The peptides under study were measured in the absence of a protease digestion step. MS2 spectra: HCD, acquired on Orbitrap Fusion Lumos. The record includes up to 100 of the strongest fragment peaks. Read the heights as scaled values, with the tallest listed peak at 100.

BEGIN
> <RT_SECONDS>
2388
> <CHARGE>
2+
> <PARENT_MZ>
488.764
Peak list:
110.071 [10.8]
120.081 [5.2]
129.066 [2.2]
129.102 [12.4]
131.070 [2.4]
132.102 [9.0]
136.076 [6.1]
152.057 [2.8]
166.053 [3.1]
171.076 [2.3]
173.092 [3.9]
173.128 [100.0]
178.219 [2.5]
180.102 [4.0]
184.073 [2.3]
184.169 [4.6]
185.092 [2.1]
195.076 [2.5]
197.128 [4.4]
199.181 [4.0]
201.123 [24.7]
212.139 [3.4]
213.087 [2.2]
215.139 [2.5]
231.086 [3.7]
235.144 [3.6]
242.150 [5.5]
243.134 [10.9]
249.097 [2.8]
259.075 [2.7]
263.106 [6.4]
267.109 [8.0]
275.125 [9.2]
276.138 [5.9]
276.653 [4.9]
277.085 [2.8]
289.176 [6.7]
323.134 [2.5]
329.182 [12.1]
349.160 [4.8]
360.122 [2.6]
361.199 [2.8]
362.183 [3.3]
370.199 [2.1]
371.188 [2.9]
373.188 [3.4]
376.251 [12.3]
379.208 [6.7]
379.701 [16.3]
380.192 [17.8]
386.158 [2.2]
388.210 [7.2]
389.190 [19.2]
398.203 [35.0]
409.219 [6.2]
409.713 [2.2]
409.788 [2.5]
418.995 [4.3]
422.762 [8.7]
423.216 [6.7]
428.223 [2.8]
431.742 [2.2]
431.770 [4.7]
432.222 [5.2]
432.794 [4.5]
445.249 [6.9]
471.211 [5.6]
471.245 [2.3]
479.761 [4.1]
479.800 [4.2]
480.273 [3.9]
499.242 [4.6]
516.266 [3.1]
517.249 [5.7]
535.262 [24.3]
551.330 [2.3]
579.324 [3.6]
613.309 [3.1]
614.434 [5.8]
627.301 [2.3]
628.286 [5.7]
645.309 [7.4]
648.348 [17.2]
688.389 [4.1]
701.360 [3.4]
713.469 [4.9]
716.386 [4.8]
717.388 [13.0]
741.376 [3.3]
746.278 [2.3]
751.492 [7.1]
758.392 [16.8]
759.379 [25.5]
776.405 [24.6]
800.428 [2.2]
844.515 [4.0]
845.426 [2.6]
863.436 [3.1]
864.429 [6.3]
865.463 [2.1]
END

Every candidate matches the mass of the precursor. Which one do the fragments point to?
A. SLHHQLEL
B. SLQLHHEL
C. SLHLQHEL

Select B (SLQLHHEL).

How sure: confident, 99%
Peak labels: H immonium at 110.071 | y1 at 132.102 | a2 at 173.128 | b2 at 201.123 | internal LQ at 242.150 | y2-H2O at 243.134 | internal HE-H2O at 249.097 | internal HE at 267.109 | internal HH at 275.125 | b3 at 329.182 | internal QLH at 379.208 | y6-H2O++ at 379.701 | y3-H2O at 380.192 | internal LHH at 388.210 | y3 at 398.203 | b7++ at 423.216 | y7++ at 445.249 | parent-H2O++ at 479.761 | internal QLHH at 516.266 | y4-H2O at 517.249 | y4 at 535.262 | a5 at 551.330 | b5 at 579.324 | y5 at 648.348 | a6 at 688.389 | b6 at 716.386 | y6-H2O at 758.392 | y6-NH3 at 759.379 | y6 at 776.405 | b7 at 845.426